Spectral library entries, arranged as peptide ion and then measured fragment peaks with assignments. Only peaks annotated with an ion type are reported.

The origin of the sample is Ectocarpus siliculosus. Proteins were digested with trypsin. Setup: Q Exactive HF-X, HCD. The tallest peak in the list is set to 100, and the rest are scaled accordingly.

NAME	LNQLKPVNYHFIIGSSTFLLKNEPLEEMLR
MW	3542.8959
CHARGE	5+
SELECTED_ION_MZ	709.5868
           mz  Relative [%]           Ion
=========================================
       261.16             5   internal FI
       288.20            11           y2+
       311.17             5  internal PVN
       356.19            10           b3+
       419.24            17           y3+
       444.23             7          y7++
       469.28             7           b4+
       530.28             5       y4-H2O+
       548.28            40           y4+
       604.33            11         b10++
       629.83            10         y10++
       659.32            10       y5-H2O+
       677.33            71           y5+
       677.86            25         b11++
       686.37            11         y11++
       734.41            25         b12++
       742.91            14         y12++
       790.41            14           y6+
       790.95            12         b13++
       816.45            13         y13++
       819.46            12         b14++
       843.47             7        b22+++
       853.97             8     b15-H2O++
       862.97             7         b15++
       886.49            15        b23+++
       887.46            25           y7+
       897.49             9     b16-H2O++
       906.49             4         b16++
       948.01            15     b17-H2O++
       957.00             7         b17++
      1021.56             8     b18-H2O++
      1022.04             9     b18-NH3++
      1030.56             8         b18++
      1078.57           100     b19-NH3++
      1087.11             9         b19++
      1130.55            15           y9+
      1143.63            10         b20++
      1207.65             4          b10+
Match probability: 0.99

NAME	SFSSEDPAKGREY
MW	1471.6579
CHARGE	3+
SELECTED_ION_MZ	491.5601
           mz  Relative [%]           Ion
=========================================
       102.06            12    immonium E
       120.08            42    immonium F
       136.08             7    immonium Y
       207.11           100           a2+
       235.11            13           b2+
       297.19             3  internal PAK
       332.11             3  internal SED
       410.72            38          y7++
       419.14             6 internal SSED
       468.23             8          y8++
       523.75             2      y9-H2O++
       524.25            11           y4+
       532.75             3          y9++
       576.27            12         y10++
       610.78             4     y11-H2O++
       619.79            51         y11++
       652.34            10           y5+
       723.38             6           y6+
       820.43            27           y7+
       935.45             3           y8+
Match probability: 0.99

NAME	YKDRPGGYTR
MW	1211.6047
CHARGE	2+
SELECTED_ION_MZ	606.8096
           mz  Relative [%]           Ion
=========================================
        84.08            21 immonium K-NH3
       101.11             5    immonium K
       112.09            11 immonium R-NH3
       136.08            13    immonium Y
       157.11            11       y1-H2O+
       158.09            11       y1-NH3+
       175.12            75           y1+
       292.17             9           b2+
       403.72           100          y7++
       407.20             5           b3+
       516.77            10      y9-NH3++
       535.30             5           a4+
       553.28             5           y5+
       563.30            24           b4+
       598.30            97    prec-NH3++
       650.33            53           y6+
       717.37             7           b6+
       789.40             5       y7-NH3+
       904.42            24       y8-NH3+
       937.46             6           b8+
      1020.50             7       b9-H2O+
      1038.52             6           b9+
Match probability: 0.99